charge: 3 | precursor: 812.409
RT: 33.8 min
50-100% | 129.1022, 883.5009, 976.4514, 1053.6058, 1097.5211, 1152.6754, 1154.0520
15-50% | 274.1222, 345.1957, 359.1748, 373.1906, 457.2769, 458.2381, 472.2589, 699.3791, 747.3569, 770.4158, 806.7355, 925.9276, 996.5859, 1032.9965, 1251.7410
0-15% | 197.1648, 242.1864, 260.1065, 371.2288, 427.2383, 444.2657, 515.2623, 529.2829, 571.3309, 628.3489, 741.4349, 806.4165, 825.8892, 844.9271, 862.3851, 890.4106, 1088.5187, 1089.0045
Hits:
- KLELTAEQERDFLDAMQAGNR, 90%
Mods: none; Elemental formula: C102H167N31O36S; Share of listed intensity explained: 36%; Bond coverage: 9 of 20; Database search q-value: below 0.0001; Precursor neutral mass: 2434.205 Da; Residues the ladder does not order: Q8-L13, A15-R21
Marked peaks: 242.1864: b2; 371.2288: b3; 747.3569: y7; 806.7355: precursor-NH3³⁺; 825.8892: y14²⁺; 844.9271: b14²⁺; 862.3851: y8; 890.4106: y15²⁺; 925.9276: y16²⁺; 976.4514: y17²⁺; 1032.9965: y18²⁺; 1088.5187: y19-H2O²⁺; 1089.0045: y19-NH3²⁺; 1097.5211: y19²⁺; 1154.0520: y20²⁺
Probably co-isolated: ICGVVVGIIANQPNVK [z=2] - 274.1222: b3; 373.1906: b4; 457.2769: y4; 472.2589: b5; 571.3309: b6; 628.3489: b7; 699.3791: y6; 741.4349: b8; 770.4158: y7; 883.5009: y8; 996.5859: y9; 1053.6058: y10; 1152.6754: y11; 1251.7410: y12

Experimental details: Species sampled: Akkermansia muciniphila ATCC BAA-835. Sample conditions: strain: MucT (ATCC BAA-835); material: cells; medium: basal medium; treatment: vehicle control; time: 21 h. Enzyme used for proteolysis: trypsin. Fragmentation: HCD; instrument: Orbitrap Exploris 480.